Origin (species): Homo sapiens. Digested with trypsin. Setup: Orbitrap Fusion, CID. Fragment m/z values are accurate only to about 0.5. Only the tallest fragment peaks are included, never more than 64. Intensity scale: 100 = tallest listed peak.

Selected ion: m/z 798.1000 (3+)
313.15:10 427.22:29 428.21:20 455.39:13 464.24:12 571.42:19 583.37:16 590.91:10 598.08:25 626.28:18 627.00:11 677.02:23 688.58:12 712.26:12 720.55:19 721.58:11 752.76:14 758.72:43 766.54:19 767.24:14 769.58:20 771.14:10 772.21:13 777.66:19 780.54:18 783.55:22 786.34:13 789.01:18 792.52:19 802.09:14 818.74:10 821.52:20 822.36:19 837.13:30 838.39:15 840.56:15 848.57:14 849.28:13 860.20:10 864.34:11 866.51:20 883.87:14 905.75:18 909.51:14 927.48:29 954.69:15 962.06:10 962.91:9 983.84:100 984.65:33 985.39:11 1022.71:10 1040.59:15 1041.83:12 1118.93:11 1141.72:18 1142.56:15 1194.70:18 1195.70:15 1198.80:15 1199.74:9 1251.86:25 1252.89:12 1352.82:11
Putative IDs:
* [TMT6plex]-FSTFAGSITGPLYTHRPPIT	99%
Formula: C109[13C]4H171N26[15N]O30 | Error: -0.3 ppm | Backbone bonds with an ion: 11 of 19 | From protein: Neurofilament medium polypeptide (NEFM, P07197) | Location: 412-431 | Organism: Homo sapiens
Peak assignments: 427.22 y4, 583.37 y5, 720.55 y6, 821.52 y7, 984.65 y8, 1194.70 y10, 598.08 y10++, 1251.86 y11, 1352.82 y12, 677.02 y12++, 783.55 b5, 840.56 b6, 1040.59 b8, 1141.72 b9, 1198.80 b10, 837.13 b14++, 983.84 b16++, 758.72 b19+++, 590.91 b10-H2O++, 905.75 b15++ or y17-H2O++, 792.52 prec-H2O+++, 721.58 y6 iso1, 1142.56 b9 iso1, 1195.70 y10 iso1, 1199.74 b10 iso1, 1252.89 y11 iso1